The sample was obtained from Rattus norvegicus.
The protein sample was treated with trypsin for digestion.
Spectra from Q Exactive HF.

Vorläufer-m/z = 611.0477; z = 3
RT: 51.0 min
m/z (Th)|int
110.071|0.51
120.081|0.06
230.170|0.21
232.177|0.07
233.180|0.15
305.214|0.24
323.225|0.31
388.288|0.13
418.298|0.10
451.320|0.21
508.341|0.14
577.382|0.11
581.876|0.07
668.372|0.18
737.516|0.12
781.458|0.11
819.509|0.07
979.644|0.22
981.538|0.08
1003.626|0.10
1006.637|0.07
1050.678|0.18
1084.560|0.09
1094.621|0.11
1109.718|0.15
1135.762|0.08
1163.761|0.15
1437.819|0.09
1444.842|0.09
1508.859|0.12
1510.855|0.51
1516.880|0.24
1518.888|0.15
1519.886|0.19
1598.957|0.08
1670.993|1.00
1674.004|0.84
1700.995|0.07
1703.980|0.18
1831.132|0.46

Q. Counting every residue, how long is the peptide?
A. It has 8 residues.

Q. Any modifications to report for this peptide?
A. Yes, specifically a TMTpro tag on the N-terminus, a TMTpro tag on K1, carbamidomethylation on C6 and a TMTpro tag on K8.

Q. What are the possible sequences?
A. [+304.2071]-K[+304.2071]LEALC[+57.0215]GK[+304.2071], confident

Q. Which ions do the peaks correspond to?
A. 1831.132 (parent); 305.214 (tag ion); 979.644 (b3); 451.320 (y1); 668.372 (y3); 1050.678 (b4); 1163.761 (b5); 508.341 (y2); 737.516 (b1); 1094.621 (y7); 781.458 (y4); 1135.762 (a5); 981.538 (y6)

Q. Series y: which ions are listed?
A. y1, y2, y3, y4, y6 and y7.

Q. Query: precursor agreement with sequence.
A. Theoretical m/z 611.0479; mass error -0.3 ppm.

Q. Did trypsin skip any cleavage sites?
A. 1, on the C-terminal side of K1.

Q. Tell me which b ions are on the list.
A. b1, b3, b4 and b5.